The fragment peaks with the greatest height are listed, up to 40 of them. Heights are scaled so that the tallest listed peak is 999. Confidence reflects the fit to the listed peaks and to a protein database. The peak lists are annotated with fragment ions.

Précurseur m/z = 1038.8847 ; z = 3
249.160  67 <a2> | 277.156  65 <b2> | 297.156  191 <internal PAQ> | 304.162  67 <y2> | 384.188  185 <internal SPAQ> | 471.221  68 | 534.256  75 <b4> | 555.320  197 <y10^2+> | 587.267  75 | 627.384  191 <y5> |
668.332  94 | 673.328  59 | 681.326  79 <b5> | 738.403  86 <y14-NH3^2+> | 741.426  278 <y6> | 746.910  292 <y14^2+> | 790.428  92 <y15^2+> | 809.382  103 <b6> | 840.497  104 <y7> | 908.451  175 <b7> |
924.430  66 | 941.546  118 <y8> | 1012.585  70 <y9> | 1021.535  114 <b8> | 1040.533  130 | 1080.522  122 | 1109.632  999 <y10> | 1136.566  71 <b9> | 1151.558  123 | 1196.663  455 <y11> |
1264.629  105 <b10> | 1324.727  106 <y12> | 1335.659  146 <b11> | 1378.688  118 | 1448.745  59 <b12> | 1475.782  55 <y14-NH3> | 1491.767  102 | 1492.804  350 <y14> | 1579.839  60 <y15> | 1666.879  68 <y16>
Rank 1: YLEQFQVLDQALSSPAQSPATVNPLLER
ID confidence: 0.90
Alternatives: n/a
Modified residues: none | Calculated mass: 3113.6033 Da | Precursor error: +9.3 ppm | Observed mass: 3113.632 Da | Order not shown by the fragments: Y1-L2, E3-Q4, P15-A16, P24-L26, E27-R28

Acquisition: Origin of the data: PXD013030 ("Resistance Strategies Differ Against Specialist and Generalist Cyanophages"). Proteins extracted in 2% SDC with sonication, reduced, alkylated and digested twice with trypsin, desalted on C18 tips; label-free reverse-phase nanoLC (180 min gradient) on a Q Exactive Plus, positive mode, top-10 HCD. Sample details: organism: Synechococcus; treatment: cyanophage infection. The sample was digested using trypsin. Fragmentation: HCD.